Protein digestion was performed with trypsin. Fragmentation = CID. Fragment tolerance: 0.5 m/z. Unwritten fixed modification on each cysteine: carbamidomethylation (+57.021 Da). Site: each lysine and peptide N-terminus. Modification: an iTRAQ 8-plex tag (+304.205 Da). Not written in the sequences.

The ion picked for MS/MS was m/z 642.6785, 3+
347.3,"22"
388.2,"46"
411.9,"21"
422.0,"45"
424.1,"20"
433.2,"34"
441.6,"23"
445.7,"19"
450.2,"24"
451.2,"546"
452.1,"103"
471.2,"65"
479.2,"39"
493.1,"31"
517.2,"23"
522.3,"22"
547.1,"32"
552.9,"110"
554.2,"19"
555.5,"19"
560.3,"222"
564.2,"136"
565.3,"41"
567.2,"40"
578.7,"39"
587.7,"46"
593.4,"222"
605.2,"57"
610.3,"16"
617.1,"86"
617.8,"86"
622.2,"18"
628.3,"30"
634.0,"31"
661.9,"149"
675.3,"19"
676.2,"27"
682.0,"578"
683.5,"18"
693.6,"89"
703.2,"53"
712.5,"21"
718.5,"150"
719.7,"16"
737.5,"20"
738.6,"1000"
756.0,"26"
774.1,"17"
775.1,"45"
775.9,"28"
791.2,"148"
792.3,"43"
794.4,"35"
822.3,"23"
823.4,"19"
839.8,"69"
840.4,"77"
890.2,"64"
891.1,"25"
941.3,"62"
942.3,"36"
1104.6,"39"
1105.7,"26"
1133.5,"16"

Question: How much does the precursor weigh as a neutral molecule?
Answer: The value is 1925.014 Da, the product of (m/z − 1.00728) and 3.

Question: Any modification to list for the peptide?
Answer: Modifications to report: none.

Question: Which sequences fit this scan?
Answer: SMAEAFYEELK
Assignment confidence: confident, 99%

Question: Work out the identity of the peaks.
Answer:
433.2: y1-H2O
451.2: y1
452.1: y1 isotope
471.2: b6^2
552.9: b7^2
564.2: y2
565.3: y2 isotope
593.4: y7-H2O^2
617.1: b8^2
682.0: b9^2
738.6: b10^2
794.4: b5
822.3: y4
941.3: b6
942.3: b6 isotope
1104.6: b7
1105.7: b7 isotope

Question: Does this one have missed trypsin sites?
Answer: Zero.